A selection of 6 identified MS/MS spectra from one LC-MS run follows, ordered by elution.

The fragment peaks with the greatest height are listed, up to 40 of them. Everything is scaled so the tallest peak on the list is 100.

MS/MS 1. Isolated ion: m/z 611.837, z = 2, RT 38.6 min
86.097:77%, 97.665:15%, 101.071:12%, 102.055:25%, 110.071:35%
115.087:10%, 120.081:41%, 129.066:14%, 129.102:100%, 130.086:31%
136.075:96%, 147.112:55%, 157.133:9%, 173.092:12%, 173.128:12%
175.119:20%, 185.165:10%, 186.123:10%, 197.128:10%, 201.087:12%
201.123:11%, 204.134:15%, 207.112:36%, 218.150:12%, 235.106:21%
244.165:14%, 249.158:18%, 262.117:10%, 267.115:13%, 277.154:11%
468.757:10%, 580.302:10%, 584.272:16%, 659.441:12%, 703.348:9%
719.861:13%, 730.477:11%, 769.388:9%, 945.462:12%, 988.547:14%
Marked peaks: y1-H2O (129.102), imm(Y) (136.075), imm(L/I) (86.097), y1 (147.112), a2 (207.112), y1-NH3 (130.086), imm(E) (102.055), b2 (235.106), y6 (659.441), y7 (730.477)
Suggested sequence: YAEEAVALTKK - 90%
Intensity explained: 53%
Backbone bonds with an ion: 4 of 10

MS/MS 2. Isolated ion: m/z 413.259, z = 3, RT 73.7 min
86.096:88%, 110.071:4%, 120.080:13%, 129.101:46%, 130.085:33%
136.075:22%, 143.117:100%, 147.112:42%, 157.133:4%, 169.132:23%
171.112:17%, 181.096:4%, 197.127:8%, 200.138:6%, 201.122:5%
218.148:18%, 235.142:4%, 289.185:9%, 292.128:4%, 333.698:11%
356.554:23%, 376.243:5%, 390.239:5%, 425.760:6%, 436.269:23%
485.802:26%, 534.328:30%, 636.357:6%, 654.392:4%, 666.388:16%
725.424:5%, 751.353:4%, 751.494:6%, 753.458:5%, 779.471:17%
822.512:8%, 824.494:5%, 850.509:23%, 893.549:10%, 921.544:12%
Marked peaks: a2 (143.117), imm(L/I) (86.096), y1-H2O (129.101), y1 (147.112), y1-NH3 (130.085), y10++ (534.328), y9++ (485.802), y10+++ (356.554), int(PV-CO) (169.132), y8++ (436.269), y2 (218.148), b2 (171.112), int(PVLREA) (666.388), y3 (289.185), int(PV) (197.127), y2-H2O (200.138), y2-NH3 (201.122)
Suggested sequence: GLPVLREAIAAK - 99%
Intensity explained: 73%
Backbone bonds with an ion: 6 of 11

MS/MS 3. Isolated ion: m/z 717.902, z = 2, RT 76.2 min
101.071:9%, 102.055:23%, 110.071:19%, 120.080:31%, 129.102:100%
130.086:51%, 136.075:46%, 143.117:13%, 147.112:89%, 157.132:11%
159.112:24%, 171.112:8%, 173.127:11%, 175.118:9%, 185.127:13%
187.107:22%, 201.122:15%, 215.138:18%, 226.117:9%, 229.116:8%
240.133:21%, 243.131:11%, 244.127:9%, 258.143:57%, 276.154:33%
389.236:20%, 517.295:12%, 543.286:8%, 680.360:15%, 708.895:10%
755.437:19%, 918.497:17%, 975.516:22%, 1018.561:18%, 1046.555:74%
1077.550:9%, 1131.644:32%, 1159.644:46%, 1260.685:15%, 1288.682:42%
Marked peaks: y1-H2O (129.102), y1 (147.112), b10 (1046.555), b3 (258.143), y1-NH3 (130.086), imm(Y) (136.075), b11 (1159.644), b12 (1288.682), y2 (276.154), a11 (1131.644), a2 (159.112), imm(E) (102.055), b2 (187.107), b9 (975.516), b3-H2O (240.133), y3 (389.236), b7 (755.437), a10 (1018.561), int(LE-CO) (215.138), b8 (918.497), y6 (680.360), a12 (1260.685), int(AL) (185.127), int(VA-CO) (143.117), y5 (517.295), int(AL-CO) (157.132), int(LE) (243.131), parent-H2O++ (708.895), b5 (543.286), int(VA) (171.112)
Suggested sequence: SVAERIVYGALEK - 99%
Intensity explained: 87%
Backbone bonds with an ion: 9 of 12

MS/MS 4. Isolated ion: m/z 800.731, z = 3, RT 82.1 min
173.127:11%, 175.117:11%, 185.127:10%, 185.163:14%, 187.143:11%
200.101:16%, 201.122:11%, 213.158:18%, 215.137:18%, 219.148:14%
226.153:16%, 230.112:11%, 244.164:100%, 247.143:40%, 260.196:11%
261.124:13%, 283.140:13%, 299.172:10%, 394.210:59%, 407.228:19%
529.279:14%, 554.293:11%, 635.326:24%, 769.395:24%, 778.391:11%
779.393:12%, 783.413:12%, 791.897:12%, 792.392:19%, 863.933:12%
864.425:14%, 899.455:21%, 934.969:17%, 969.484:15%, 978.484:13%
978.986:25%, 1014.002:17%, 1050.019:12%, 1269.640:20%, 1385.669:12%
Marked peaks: y18++ isotope (978.986), y10++ (635.326), y16++ (899.455), y10 (1269.640), y19++ (1014.002), y17++ (934.969), y18-H2O++ (969.484), y18++ (978.484), y15++ (863.933)
Suggested sequence: GASSAASAASAAIDHVRDWC[+57.0215]LGVK - 90%
Intensity explained: 22%
Backbone bonds with an ion: 6 of 23

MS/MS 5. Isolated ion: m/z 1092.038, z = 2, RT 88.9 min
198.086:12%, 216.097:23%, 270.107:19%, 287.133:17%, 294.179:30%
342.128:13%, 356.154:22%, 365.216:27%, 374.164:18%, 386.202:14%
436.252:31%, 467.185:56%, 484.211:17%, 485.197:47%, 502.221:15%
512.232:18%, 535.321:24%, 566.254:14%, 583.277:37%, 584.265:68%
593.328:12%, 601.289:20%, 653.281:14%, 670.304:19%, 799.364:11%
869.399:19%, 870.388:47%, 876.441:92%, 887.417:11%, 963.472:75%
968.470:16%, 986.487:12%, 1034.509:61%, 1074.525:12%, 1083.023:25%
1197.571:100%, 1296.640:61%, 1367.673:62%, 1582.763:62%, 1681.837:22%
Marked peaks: y11 (1197.571), y8 (876.441), y9 (963.472), b6-NH3 (584.265), y13 (1367.673), y15 (1582.763), y10 (1034.509), y12 (1296.640), b9-NH3 (870.388), b5-NH3 (485.197), b6-H2O (583.277), y2 (294.179), y3 (365.216), parent-H2O++ (1083.023), int(SQ) (216.097), y16 (1681.837), b4-H2O (356.154), b6 (601.289), b3-NH3 (270.107), b9-H2O (869.399), b4 (374.164), int(PADVE) (512.232), b5-H2O (484.211), b3 (287.133), b10-H2O (968.470), b5 (502.221), int(VSQA) (386.202), b10 (986.487), y5 (593.328), int(SQ-H2O) (198.086), b9 (887.417)
Suggested sequence: QGTSQVSQAVYASPADVEAFK - 99%
Intensity explained: 85%
Backbone bonds with an ion: 13 of 20

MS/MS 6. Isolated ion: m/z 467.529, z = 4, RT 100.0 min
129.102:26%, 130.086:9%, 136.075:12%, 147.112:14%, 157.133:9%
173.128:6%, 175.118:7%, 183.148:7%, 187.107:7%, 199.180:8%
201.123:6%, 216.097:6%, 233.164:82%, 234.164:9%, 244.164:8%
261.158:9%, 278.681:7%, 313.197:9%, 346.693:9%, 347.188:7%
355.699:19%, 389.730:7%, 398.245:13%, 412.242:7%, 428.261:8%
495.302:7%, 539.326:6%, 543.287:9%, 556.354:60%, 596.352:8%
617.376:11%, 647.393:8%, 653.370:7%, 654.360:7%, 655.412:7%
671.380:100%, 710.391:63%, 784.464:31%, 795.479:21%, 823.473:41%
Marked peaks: y6 (671.380), a2 (233.164), int(PRQITN) (710.391), y5 (556.354), y7 (784.464), y1-H2O (129.102), y1 (147.112), b2 (261.158), y1-NH3 (130.086), int(GVR) (313.197), y2 (244.164), int(PRQIT) (596.352), int(IPRQ) (495.302), y6-NH3 (654.360), y5++ (278.681), y6-H2O (653.370), y5-NH3 (539.326), int(TN) (216.097)
Suggested sequence: FIPRQITNLIDGVRPK - 90%
Intensity explained: 66%
Backbone bonds with an ion: 6 of 15

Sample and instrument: Palaeoproteomic analysis of dental calculus from premodern commoners buried in an urban cemetery, used to identify dietary proteins and assess the accessibility of food items. Calculus from each individual was extracted separately, and EDTA and pellet fractions were analysed by LC-MS/MS alongside bone collagen stable isotope analysis. Conditions of this sample: organism: Homo sapiens; material: dental calculus (archaeological). Proteolysis was carried out with trypsin. Fragmentation by HCD; spectra measured on Q Exactive Plus.